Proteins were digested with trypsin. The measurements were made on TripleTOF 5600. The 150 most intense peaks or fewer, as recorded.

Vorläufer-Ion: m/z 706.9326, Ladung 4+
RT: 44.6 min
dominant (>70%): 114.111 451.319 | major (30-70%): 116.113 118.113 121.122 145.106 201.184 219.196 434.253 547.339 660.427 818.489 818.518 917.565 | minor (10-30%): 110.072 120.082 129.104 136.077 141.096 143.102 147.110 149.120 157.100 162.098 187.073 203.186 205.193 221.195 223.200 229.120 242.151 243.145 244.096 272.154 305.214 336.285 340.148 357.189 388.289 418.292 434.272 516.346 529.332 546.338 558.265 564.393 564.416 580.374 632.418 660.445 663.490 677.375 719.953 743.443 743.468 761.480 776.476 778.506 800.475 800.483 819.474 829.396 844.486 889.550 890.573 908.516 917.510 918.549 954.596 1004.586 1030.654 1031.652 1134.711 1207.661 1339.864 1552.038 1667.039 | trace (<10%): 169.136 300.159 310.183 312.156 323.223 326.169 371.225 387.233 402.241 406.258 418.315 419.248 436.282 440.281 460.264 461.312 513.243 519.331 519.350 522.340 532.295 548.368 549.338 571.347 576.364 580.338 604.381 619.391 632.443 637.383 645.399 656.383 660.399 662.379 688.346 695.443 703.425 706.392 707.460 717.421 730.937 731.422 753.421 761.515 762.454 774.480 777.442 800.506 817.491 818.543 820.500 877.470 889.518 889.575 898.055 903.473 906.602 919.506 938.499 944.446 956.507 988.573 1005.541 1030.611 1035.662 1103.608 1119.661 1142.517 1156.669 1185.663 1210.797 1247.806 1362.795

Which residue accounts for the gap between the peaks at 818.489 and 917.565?
A difference of 99.076 is observed; it matches valine (V), residue mass 99.068.

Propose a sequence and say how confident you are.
{"[iTRAQ8plex]-ELLTGVLQDLVEK[iTRAQ8plex]DVLK[iTRAQ8plex]": "99%"}

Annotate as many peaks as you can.
  114.111 tag reporter
  116.113 tag reporter
  118.113 tag reporter
  121.122 tag reporter
  305.214 cleaved tag
  406.258 a1
  434.253 b1
  451.319 y1
  519.350 a2
  529.332 b2-H2O
  547.339 b2
  564.393 y2
  632.418 a3
  660.427 b3
  719.953 y7 2+
  743.468 b4-H2O
  761.480 b4
  778.506 y4
  800.483 b5-H2O
  818.489 b5
  889.518 y10-NH3 2+
  889.575 a6
  898.055 y10 2+
  917.565 b6
  954.596 y11 2+
  1030.654 b7
  1031.652 b7 M+1
  1210.797 y5
  1339.864 y6
  1667.039 y9

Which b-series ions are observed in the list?
b1, b2, b3, b4, b5, b6 and b7.

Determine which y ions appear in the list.
y1, y2, y4, y5, y6, y7, y9, y10 and y11.

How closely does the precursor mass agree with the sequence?
m/z calculated: 706.9345. Resulting error: -2.7 ppm.